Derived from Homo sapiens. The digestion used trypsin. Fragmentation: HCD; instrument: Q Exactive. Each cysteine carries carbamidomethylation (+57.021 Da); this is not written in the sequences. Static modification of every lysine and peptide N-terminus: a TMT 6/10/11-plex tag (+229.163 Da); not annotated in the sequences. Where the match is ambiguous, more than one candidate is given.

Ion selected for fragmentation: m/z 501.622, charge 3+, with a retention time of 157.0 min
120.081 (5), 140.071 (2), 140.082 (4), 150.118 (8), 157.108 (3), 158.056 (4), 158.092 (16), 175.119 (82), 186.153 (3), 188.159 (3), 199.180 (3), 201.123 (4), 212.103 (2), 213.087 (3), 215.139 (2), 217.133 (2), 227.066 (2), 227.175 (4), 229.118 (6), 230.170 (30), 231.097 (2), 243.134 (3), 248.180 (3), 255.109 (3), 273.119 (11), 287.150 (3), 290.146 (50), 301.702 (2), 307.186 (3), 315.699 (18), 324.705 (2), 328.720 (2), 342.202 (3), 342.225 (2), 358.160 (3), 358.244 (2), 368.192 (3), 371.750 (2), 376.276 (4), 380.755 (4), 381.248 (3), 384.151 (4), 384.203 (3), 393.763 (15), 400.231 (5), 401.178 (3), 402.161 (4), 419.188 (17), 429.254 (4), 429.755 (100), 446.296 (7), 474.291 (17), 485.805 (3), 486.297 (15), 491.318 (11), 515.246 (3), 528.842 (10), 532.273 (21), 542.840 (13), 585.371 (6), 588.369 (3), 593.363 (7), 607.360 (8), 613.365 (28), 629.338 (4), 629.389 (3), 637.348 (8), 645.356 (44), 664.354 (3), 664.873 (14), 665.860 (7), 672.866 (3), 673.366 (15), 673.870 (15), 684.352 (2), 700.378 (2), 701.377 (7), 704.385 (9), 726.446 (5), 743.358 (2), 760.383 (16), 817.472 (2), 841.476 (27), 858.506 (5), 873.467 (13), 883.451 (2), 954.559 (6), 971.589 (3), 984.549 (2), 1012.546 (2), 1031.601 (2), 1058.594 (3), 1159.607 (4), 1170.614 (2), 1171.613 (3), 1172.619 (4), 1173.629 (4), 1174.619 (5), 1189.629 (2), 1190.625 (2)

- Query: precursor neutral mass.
  By the relation M = (m/z − 1.00728) × 3, M is 1501.844 Da.

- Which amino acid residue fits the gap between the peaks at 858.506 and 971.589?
  The residue mass of leucine or isoleucine (L/I) is 113.084, which matches the gap of 113.083.

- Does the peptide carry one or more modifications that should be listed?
  The answer is no.

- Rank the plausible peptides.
  1. PFRLDLLEDR, probability 0.99

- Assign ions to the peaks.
  b5++: 429.755
y1+: 175.119
y2+: 290.146
y5+: 645.356
tag ion: 230.170
b3-NH3+: 613.365
b5-NH3+: 841.476
y4+: 532.273
b3++: 315.699
y3+: 419.188
b2+: 474.291
y6+: 760.383
y1-NH3+: 158.092
b6++: 486.297
b9++: 664.873
y7+: 873.467
b7++: 542.840
y2-NH3+: 273.119
b8++: 607.360
a2+: 446.296
b6-NH3+: 954.559
internal-LD: 229.118
Imm-F: 120.081
b4-NH3+: 726.446
b5+: 858.506
internal-LD-CO: 201.123
y3-NH3+: 402.161
y9-NH3+: 1159.607
internal-LL: 227.175
y3-H2O+: 401.178
internal-LDL: 342.202
internal-LL-CO: 199.180
internal-LE: 243.134
b6+: 971.589
internal-LED: 358.160
y4-NH3+: 515.246
y1-H2O+: 157.108
b3-NH3++: 307.186
y6-NH3+: 743.358
y8-NH3+: 1012.546
internal-LE-CO: 215.139

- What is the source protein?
  Neutral alpha-glucosidase AB (GANAB, Q14697), residues 155 to 164.

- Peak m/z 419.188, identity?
  Ion y3+ is the peak at m/z 419.188: the last 3 residues (EDR), charge 1+.